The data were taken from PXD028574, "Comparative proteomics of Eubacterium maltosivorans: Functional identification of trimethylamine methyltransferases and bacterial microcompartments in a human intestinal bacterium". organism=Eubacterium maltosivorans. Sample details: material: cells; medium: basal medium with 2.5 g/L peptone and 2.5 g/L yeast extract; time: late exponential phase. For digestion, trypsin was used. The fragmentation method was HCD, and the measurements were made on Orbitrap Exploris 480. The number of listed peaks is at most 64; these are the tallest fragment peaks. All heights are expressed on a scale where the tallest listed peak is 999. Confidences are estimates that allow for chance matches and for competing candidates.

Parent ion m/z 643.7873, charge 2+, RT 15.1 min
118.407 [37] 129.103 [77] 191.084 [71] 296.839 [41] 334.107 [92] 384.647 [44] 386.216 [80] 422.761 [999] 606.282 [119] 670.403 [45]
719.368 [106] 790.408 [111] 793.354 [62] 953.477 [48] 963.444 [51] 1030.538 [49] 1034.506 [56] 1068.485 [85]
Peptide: SMDYAISETNR
Confidence: very high, 99%
Mods: none
Elemental formula: C52H83N15O21S
Calculated mass: 1285.5609 Da
Precursor error: -0.6 ppm
Intensity explained: 29%
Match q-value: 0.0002
From protein: UvrABC system protein B (uvrB, A0A4P9C705)
Observed mass: 1285.560 Da
Order not shown by the fragments: S1-M2, S7-R11
Annotation:
- y5, 606.282
- y7, 790.408
- y6, 719.368
- b3, 334.107
- y9, 1068.485
- a2, 191.084
- y8, 953.477